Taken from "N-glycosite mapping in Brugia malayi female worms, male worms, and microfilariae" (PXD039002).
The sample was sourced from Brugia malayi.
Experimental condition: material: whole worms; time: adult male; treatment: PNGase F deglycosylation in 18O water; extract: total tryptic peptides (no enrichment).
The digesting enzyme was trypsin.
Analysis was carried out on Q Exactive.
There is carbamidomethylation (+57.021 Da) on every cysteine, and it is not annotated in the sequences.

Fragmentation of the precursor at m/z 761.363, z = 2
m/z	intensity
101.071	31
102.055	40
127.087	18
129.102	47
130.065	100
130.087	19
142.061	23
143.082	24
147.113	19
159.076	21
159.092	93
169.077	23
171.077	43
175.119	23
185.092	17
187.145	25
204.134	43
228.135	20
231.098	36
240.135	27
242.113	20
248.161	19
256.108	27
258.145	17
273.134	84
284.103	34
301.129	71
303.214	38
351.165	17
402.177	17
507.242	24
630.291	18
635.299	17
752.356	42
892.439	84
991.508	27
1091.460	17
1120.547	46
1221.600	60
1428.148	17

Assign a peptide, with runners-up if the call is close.
NWTEVGTVQSSEGK
Match probability: 99%

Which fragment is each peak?
101.071 Q immonium
102.055 E immonium
129.102 y1-18
130.087 y1-17
147.113 y1
159.076 int. GT
159.092 W immonium
204.134 y2
228.135 int. VQ
231.098 int. TE
240.135 int. VGT-18
258.145 int. VGT
273.134 a2
284.103 b2-17
301.129 b2
402.177 b3
507.242 y5
630.291 b5
635.299 y6
752.356 parent-18^2+
892.439 y9
991.508 y10
1120.547 y11
1221.600 y12

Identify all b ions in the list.
b2, b3 and b5.